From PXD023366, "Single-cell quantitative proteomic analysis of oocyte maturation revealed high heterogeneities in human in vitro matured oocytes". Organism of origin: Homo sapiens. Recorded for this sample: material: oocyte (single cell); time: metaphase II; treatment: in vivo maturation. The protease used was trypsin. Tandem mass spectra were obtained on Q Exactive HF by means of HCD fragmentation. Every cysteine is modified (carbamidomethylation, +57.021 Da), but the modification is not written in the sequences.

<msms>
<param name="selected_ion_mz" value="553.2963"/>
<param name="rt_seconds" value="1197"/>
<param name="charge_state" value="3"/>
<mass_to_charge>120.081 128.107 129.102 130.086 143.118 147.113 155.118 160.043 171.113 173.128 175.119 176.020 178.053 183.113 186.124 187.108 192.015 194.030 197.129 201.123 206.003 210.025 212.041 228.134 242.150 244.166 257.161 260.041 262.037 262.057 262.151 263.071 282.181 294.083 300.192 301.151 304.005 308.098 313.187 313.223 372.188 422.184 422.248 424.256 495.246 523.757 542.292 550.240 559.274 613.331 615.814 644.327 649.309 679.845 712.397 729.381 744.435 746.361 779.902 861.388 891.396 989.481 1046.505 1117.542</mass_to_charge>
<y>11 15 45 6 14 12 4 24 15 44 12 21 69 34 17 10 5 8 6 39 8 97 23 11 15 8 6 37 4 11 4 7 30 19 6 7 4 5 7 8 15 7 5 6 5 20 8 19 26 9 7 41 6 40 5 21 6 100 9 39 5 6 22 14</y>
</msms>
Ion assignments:
| m/z | ion |
|---|---|
| 175.119 | y1 |
| 262.151 | y2 |
| 422.184 | y3 |
| 550.240 | y4 |
| 649.309 | y5 |
| 746.361 | y6 |
| 861.388 | y7 |
| 989.481 | y8 |
| 495.246 | y8^2 |
| 1046.505 | y9 |
| 523.757 | y9^2 |
| 1117.542 | y10 |
| 559.274 | y10^2 |
| 615.814 | y11^2 |
| 644.327 | y12^2 |
| 679.845 | y13^2 |
| 729.381 | y14^2 |
| 779.902 | y15^2 |
| 201.123 | b2 |
| 300.192 | b3 |
| 183.113 | b2-H2O |
| 282.181 | b3-H2O |
| 173.128 | a2 |
| 143.118 | VA-CO internal |
| 171.113 | VA internal |
| 186.124 | GK internal |
| 197.129 | PV internal |
| 228.134 | VQ internal |
| 242.150 | AGL internal |
| 257.161 | AGK internal |
| 301.151 | GKD internal |
| 313.187 | AGLA internal |
| 372.188 | AGKD internal |
Sequence: VTVAGLAGKDPVQCSR (confidence 99%)
Calculated monoisotopic mass: 1656.8617 Da; Bonds covered: 15 of 15; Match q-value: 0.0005; From protein: Parkinson disease protein 7 (PARK7, Q99497); Order not shown by the fragments: none